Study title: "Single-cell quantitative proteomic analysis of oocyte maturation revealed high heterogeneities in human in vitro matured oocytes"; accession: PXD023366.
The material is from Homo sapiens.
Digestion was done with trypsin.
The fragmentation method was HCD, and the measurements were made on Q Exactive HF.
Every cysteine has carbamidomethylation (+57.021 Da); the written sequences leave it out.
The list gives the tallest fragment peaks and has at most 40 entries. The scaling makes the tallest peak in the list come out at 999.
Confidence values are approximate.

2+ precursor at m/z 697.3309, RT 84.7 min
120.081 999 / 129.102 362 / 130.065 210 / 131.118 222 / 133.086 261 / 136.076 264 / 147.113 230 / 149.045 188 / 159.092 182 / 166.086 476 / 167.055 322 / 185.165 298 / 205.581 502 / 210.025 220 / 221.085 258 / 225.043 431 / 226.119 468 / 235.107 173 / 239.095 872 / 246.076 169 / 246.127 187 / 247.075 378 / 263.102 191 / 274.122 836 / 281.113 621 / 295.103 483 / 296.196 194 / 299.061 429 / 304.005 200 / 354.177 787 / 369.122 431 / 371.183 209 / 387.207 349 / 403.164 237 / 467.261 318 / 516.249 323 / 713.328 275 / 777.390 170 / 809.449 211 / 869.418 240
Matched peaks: y1 +F 166.086 | y2 +D 281.113 | b2 +LC 274.122 | b3 +L 387.207 | b4 +E 516.249 | b7 +PQQ 869.418 | y2-H2O 263.102 | a2 246.127 | internal-PQQ 354.177 | internal-CLE 403.164 | internal-PQQL 467.261 | internal-PQQLMD 713.328 | F immonium 120.081
Best match: LCLEPQQLMDF 99%
Chemical formula: C61H96N14O19S2 | Monoisotopic mass: 1392.6418 Da | Precursor error: +3.9 ppm | Intensity explained: 41% | Protein match: NACHT, LRR and PYD domains-containing protein 13 (NLRP13, Q86W25) | Protein's organism: Homo sapiens | Neutral mass: 1392.647 Da | Termini: one end was not made by the enzyme | Stretches of unproven order: L1-C2, P5-Q7, L8-M9